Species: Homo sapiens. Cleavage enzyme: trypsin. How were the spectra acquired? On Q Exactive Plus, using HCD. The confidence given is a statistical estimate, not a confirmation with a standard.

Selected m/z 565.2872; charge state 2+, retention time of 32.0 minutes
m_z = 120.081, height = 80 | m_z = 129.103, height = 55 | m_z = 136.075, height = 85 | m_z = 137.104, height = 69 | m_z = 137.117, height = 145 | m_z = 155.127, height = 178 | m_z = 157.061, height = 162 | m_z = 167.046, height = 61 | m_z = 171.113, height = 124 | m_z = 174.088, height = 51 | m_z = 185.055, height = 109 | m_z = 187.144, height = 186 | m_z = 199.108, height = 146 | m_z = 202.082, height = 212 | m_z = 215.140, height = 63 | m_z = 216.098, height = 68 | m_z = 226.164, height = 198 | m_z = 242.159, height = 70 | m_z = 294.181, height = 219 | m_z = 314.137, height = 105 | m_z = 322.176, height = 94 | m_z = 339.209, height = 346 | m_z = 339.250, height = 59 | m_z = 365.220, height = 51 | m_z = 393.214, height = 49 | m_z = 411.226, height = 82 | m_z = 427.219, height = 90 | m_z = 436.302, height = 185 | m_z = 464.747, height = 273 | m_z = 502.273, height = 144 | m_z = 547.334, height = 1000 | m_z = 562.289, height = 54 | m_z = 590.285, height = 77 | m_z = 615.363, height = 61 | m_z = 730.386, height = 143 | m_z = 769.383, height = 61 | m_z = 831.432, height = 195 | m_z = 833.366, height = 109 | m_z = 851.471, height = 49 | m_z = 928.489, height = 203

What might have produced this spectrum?
SNPTDIYPSK(+8.01) (secure, 99%)

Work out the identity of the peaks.
Y immonium	136.075
y1-H2O	137.117
y1	155.127
a2	174.088
b2-NH3	185.055
b2	202.082
y2	242.159
internal PTD	314.137
y3	339.209
internal PTDI	427.219
y8++	464.747
y4	502.273
internal PTDIY	590.285
y5	615.363
y6	730.386
y7	831.432
y8	928.489

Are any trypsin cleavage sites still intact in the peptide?
It has none.

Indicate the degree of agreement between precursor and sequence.
The error is +4.9 ppm relative to the theoretical m/z of 565.2844.